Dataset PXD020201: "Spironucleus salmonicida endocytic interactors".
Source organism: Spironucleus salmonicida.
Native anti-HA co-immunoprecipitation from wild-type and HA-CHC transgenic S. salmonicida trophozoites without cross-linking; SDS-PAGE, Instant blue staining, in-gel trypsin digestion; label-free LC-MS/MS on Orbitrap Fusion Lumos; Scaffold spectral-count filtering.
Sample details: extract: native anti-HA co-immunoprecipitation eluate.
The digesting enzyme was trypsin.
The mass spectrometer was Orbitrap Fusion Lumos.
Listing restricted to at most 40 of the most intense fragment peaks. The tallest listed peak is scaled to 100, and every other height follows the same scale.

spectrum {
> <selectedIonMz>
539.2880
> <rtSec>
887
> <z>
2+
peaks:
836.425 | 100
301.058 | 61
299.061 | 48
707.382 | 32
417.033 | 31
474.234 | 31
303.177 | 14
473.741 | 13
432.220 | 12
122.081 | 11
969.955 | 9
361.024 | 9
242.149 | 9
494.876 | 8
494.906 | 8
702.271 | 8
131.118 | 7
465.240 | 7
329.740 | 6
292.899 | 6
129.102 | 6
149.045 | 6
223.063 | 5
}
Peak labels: 303.18 -> y2+; 432.22 -> y3+; 707.38 -> y5+; 836.43 -> y6+; 242.15 -> b2+; 473.74 -> y7-H2O++; 474.23 -> y7-NH3++
Shortlist:
  IQEFKEQR, fairly high
Molecular formula: C47H76N14O15 | Calculated mass: 1076.5615 Da | Share of listed intensity explained: 47% | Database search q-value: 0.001 | Source protein: DUF4200 domain-containing protein (SS50377_16570, V6LG52) | Neutral mass: 1076.561 Da | Residues whose order the peaks leave open: I1-Q2, F4-K5, Q7-R8